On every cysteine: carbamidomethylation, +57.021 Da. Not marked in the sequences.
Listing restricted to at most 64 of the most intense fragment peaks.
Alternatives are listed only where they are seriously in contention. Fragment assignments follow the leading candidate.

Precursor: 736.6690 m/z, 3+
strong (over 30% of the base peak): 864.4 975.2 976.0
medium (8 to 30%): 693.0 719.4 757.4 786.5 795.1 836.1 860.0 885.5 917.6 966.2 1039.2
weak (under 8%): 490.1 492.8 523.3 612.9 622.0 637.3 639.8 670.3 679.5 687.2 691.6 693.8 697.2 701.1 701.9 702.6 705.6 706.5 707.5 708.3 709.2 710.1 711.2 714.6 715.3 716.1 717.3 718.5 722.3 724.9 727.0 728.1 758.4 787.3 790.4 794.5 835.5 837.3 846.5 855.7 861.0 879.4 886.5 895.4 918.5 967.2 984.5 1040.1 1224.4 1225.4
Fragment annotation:
mz,ion
490.1,b4
523.3,y4
637.3,b5
670.3,y5
693.0,y17³⁺
757.4,y6
758.4,y6 13C
786.5,y13²⁺
860.0,y14²⁺
885.5,y7
886.5,y7 13C
917.6,y15²⁺
966.2,y16-H2O²⁺ or b8
975.2,y16²⁺
984.5,y8
1039.2,y17²⁺
1224.4,b10
First choice: MKDDFAEEEEVQSFGYKR 0.99
PTMs: none | Calculated mass: 2206.9841 Da | Precursor error: +0.5 ppm | Matched intensity: 44% | Source protein: Collectin-12 (Colec12, Q8K4Q8) | Taxon: Mus musculus | Neutral mass: 2206.985 Da

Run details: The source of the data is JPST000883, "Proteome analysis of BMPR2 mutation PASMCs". Sample origin: Mus musculus. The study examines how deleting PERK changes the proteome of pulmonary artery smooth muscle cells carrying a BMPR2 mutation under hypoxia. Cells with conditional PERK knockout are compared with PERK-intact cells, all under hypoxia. Sample conditions: material: pulmonary artery smooth muscle cells; treatment: hypoxia. Enzyme: trypsin. Instrument for these spectra: Orbitrap Fusion ETD. The fragment scans are low resolution (about ±0.5 m/z).